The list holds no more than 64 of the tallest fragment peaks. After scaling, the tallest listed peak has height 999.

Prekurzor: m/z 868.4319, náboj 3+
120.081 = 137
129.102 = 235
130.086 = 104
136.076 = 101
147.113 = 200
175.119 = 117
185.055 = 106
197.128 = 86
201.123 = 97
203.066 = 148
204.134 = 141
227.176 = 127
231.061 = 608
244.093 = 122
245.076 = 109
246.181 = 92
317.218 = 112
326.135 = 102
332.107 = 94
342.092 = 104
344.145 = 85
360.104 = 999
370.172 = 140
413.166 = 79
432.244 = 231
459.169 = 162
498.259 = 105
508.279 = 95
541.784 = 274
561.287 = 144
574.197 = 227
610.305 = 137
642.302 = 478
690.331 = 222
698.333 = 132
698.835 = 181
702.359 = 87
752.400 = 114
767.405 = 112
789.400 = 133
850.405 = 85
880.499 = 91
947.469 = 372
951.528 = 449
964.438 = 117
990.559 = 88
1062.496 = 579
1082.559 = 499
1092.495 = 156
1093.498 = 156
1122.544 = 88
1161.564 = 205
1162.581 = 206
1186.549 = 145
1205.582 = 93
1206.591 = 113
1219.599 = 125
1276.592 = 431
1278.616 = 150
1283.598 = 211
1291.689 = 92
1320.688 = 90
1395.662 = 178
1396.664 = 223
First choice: KPADLQNLAPGTNPPFM(+15.99)TFDGEVK
Assignment confidence: 0.90
Modified residues: oxidation on M17 | Precursor mass error: +0.1 ppm | Protein match: Chloride intracellular channel protein 6 (CLIC6, Q96NY7) | Taxon: Homo sapiens | Precursor neutral mass: 2602.274 Da | Residues the ladder does not order: K1-N7, P10-N13, P15-D20, G21-E22
Interpreted peaks: 642.302 y11++, 951.528 b9, 129.102 y1-H2O, 432.244 y4, 1283.598 y11, 147.113 y1, 1186.549 y10, 370.172 internal-PGTN, 610.305 y11-CH4SO++, 120.081 Imm-F, 1219.599 y11-CH4SO, 767.405 b7, 130.086 y1-NH3, 508.279 b5-NH3, 246.181 y2, 880.499 b8, 1320.688 b13, 1122.544 y10-CH4SO

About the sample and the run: Species: Homo sapiens. Experimental condition: extract: 3-10 kDa ultrafiltration fraction. Proteins were cut into peptides with trypsin. Measured on Orbitrap Fusion Lumos (HCD).